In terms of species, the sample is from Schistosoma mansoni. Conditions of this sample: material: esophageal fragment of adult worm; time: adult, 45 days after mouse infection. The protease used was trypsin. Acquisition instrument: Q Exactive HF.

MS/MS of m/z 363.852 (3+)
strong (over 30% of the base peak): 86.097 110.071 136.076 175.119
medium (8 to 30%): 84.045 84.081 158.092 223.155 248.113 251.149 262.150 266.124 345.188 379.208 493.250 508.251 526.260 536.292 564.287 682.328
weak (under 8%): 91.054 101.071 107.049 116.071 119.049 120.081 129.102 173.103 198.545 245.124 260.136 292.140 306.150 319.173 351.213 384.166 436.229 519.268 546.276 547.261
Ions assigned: 175.12 -> y1, 262.15 -> y2, 526.26 -> y4, 266.12 -> b3, 379.21 -> b4, 493.25 -> b5, 564.29 -> b6, 158.09 -> y1-NH3, 245.12 -> y2-NH3, 345.19 -> y3-H2O, 508.25 -> y4-H2O, 248.11 -> b3-H2O, 546.28 -> b6-H2O, 547.26 -> b6-NH3, 101.07 -> a2, 351.21 -> a4, 536.29 -> a6, 223.16 -> int HL-CO, 251.15 -> int HL, 436.23 -> int AHLN, 86.10 -> imm(L/I), 110.07 -> imm(H), 136.08 -> imm(Y)
Putative peptide: GAHLNAYTSR
Reliability: almost certain
Modifications: none
Share of listed intensity explained: 81%
Backbone bonds with an ion: 6 of 9
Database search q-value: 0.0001
Species: Schistosoma mansoni
Neutral mass: 1088.534 Da
Residues whose order the peaks leave open: G1-H3, Y7-T8